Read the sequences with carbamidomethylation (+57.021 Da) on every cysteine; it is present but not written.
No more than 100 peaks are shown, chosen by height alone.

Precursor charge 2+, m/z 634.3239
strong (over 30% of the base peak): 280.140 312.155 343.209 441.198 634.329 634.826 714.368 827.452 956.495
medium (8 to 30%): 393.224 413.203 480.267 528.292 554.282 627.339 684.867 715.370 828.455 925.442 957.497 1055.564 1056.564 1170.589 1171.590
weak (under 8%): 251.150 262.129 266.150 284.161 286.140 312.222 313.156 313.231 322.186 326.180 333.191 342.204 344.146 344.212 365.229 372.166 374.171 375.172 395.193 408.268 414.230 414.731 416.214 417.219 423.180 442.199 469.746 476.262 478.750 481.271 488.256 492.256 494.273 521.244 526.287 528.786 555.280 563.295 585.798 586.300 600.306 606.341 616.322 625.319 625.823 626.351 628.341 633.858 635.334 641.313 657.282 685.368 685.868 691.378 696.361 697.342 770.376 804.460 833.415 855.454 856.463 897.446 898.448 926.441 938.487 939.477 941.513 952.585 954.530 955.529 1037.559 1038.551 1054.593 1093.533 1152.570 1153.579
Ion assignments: 343.209 (y3), 480.267 (y4), 627.339 (y5), 714.368 (y6), 827.452 (y7), 414.230 (y7++), 956.495 (y8), 478.750 (y8++), 1055.564 (y9), 1170.589 (y10), 585.798 (y10++), 312.155 (b3), 441.198 (b4), 554.282 (b5), 641.313 (b6), 925.442 (b8), 1093.533 (b10), 326.180 (y3-NH3), 696.361 (y6-H2O), 697.342 (y6-NH3), 938.487 (y8-H2O), 469.746 (y8-H2O++), 1037.559 (y9-H2O), 1152.570 (y10-H2O), 770.376 (b7-H2O), 284.161 (a3), 413.203 (a4), 526.287 (a5), 897.446 (a8), 625.319 (parent-H2O++), 634.329 (parent++), 342.204 (VEI internal), 344.146 (DVE internal), 372.166 (SFH internal), 313.156 (b3 13C), 344.212 (y3 13C), 414.731 (y7++ 13C), 442.199 (b4 13C), 481.271 (y4 13C), 555.280 (b5 13C), 586.300 (y10++ 13C), 625.823 (parent-H2O++ 13C), 628.341 (y5 13C), 634.826 (parent++ 13C), 635.334 (parent++ 13C2), 715.370 (y6 13C), 828.455 (y7 13C), 898.448 (a8 13C), 926.441 (b8 13C), 957.497 (y8 13C), 1056.564 (y9 13C), 1153.579 (y10-H2O 13C), 1171.590 (y10 13C)
Assignment: PDVEISFHPAR
Certainty: high, 99%
Modified residues: none | Elemental formula: C57H86N16O17 | Precursor error: -1.9 ppm | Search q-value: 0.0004 | Observed mass: 1266.633 Da | Peptide ends: one end was not made by the enzyme

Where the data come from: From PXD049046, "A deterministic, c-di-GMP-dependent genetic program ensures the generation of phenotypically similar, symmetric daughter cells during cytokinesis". The specimen is from Myxococcus xanthus. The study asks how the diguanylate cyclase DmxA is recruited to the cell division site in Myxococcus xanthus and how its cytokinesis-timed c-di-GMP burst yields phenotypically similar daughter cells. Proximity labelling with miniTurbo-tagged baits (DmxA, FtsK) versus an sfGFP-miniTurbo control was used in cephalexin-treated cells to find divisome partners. Conditions of this sample: material: cells; treatment: biotin 100 µM and cephalexin 35 µg/ml; time: 4 h; medium: 1% CTT liquid medium; extract: streptavidin enrichment of biotinylated proteins, on-bead tryptic digest. The digestion used trypsin. The instrument in this experiment was Orbitrap Exploris 480; ions were fragmented by HCD.